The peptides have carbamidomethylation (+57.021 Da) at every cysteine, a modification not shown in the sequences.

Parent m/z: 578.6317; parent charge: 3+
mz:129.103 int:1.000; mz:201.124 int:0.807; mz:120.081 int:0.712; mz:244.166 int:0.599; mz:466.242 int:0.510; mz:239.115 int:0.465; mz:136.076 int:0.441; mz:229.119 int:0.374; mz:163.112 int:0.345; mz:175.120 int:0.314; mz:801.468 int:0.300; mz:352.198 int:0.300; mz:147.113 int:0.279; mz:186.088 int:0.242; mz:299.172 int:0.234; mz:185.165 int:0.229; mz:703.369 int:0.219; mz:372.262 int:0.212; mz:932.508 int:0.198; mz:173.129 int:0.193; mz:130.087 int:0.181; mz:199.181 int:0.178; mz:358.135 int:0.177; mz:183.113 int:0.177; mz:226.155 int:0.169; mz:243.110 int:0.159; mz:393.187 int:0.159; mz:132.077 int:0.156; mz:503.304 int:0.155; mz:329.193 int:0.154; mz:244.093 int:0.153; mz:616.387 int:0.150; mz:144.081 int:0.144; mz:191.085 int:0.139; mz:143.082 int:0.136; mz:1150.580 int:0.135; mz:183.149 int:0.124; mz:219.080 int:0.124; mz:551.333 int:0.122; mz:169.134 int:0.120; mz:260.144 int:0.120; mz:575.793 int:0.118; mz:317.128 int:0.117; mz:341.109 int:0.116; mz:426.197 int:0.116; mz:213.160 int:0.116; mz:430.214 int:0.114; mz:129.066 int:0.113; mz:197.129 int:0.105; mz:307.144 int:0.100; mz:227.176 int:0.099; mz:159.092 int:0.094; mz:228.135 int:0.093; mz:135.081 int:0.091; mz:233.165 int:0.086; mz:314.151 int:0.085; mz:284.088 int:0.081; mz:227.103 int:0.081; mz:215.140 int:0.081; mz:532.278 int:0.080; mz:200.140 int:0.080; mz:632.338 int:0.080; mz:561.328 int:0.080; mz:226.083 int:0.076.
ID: GGQDILSMMGQLMKPK
Probability correct: 99%
PTMs: none; Molecular formula: C73H128N20O22S3; Precursor mass error: +3.4 ppm; Explained intensity: 35%; Bonds covered: 12 of 15; Protein's organism: Homo sapiens; Measured neutral mass: 1732.873 Da; Order taken from the database: G1-Q3, G10-Q11
Matched peaks:
mz,ion
129.103,y1-H2O
130.087,y1-NH3
147.113,y1
226.083,b3-NH3
226.155,y2-H2O
243.110,b3
244.166,y2
299.172,internal GQL
317.128,internal MGQ
341.109,b4-NH3
358.135,b4
372.262,y3
430.214,internal MGQL
503.304,y4
532.278,y9(2+)
575.793,y10(2+)
616.387,y5
632.338,y11(2+)
801.468,y7
932.508,y8
1150.580,y10

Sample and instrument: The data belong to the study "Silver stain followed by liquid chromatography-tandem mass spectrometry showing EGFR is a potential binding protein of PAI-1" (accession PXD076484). The sample comes from Homo sapiens. Enzyme: trypsin. Instrument used: Q Exactive Plus. Fragmentation used: HCD.